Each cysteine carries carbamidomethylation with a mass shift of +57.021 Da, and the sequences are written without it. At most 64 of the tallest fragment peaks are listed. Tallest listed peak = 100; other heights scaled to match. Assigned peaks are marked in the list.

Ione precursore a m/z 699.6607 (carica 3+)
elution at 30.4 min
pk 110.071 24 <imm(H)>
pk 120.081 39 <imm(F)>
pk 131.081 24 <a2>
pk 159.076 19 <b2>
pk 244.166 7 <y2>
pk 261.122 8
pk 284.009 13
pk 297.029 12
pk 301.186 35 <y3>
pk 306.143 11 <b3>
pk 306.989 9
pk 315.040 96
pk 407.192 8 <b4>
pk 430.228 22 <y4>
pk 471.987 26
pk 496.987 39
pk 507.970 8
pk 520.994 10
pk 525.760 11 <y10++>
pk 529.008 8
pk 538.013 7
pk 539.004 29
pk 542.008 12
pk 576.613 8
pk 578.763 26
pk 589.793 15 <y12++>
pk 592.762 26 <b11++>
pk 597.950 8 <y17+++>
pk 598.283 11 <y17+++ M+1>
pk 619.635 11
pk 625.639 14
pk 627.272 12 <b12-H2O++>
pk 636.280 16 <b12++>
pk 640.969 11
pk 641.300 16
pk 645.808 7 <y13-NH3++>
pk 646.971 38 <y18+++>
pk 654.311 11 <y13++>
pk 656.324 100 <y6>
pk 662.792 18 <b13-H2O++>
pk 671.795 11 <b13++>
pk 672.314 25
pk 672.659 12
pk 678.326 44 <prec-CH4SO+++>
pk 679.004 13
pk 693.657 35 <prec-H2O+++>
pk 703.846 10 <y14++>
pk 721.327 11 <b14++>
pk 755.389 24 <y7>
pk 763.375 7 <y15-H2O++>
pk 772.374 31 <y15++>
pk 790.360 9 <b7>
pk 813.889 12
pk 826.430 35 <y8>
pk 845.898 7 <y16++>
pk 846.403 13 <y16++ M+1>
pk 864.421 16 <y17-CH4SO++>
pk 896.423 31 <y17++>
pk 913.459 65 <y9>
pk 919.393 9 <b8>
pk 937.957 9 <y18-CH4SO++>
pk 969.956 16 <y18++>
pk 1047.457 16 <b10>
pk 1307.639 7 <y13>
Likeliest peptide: SAFTM(ox)HVEAGHSAVPEEGPK 0.99
Calculated monoisotopic mass: 2095.9633 Da
Error: -1.4 ppm
Organism: Homo sapiens
Measured neutral mass: 2095.960 Da

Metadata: The sample was taken from Homo sapiens. The protease here was trypsin. Fragmentation used: HCD.